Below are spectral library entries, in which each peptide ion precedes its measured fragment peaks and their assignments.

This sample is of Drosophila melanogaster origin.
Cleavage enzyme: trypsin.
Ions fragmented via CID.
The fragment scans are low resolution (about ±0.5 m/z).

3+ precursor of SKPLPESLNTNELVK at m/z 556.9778
216.06 21
352.13 7 y6++
389.40 19
400.39 14
401.30 18
404.08 19
409.29 10 y7++ or b4-NH3+
412.98 11
418.02 25
426.67 30
456.82 8
466.32 11
483.93 8 b9++
500.97 10
516.93 7
536.21 23
539.40 20
541.68 17
544.97 26
545.87 100
548.71 50
551.37 12 p-H2O+++
589.39 9
598.82 32
602.43 23 y5+
605.95 18
614.07 39
619.39 18
620.25 15
622.28 26
623.03 10
624.84 26
628.49 23
637.48 10
639.24 8
645.45 7
653.45 9
676.20 12
686.51 9 y6-NH3+
699.30 10
702.39 9
703.64 22 y6+ or b13-H2O++
718.99 89
724.74 8
726.64 9
727.92 83
739.59 22 b7+
740.67 13 b7+ iso1
741.85 11
742.69 8
743.79 14
748.70 7
751.97 17
753.07 14
753.78 16
762.35 40 b14++
770.58 8
780.64 11
799.72 20
800.67 18
801.80 9
817.51 34 y7+
818.77 15
852.78 11
Confidence: firm